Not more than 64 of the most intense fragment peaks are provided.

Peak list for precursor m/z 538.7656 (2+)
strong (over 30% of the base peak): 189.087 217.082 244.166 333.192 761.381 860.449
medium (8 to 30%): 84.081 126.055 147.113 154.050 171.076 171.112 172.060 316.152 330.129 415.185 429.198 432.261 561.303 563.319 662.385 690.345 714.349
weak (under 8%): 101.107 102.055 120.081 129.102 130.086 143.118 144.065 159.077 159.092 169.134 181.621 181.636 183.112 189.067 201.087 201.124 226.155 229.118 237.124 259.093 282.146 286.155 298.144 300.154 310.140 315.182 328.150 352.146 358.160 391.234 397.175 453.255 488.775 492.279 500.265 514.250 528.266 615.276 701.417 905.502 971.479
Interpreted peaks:
147.113,y1 +K
333.192,y2 +W
432.261,y3 +V
561.303,y4 +E
690.345,y5 +E
761.381,y6 +A
860.449,y7 +V
217.082,b2 +SE
316.152,b3 +V
129.102,y1-H2O
130.086,y1-NH3
315.182,y2-H2O
971.479,y8-H2O
189.087,a2
143.118,internal VA-CO
171.112,internal VA
201.087,internal AE
201.124,internal EV-CO
229.118,internal EV
259.093,internal EE
282.146,internal EVA-H2O
286.155,internal VW
300.154,internal EVA
330.129,internal AEE
358.160,internal EEV
429.198,internal EVAE
84.081,imm(K-NH3)
101.107,imm(K)
102.055,imm(E)
159.092,imm(W)
Best hit: SEVAEEVWK (prob. 99%)
Modified residues: none
Theoretical neutral mass: 1075.5186 Da
Mass error: -1.8 ppm
Intensity explained: 68%
Cleavages seen: 7 of 8
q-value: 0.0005
Source protein: RNI-like superfamily protein (MFC19.17, Q9FHI6)
Location: 147-155
Observed mass: 1075.517 Da
Stretches of unproven order: S1-E2

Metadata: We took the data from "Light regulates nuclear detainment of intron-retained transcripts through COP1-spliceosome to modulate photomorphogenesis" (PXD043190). The origin of the sample is Arabidopsis thaliana. Sample details: genotype: DCS3 overexpression (HA tag); treatment: immunoprecipitation bait DCS3 (HA tag). Enzyme: trypsin. Mass spectrometer Orbitrap Fusion, fragmentation HCD.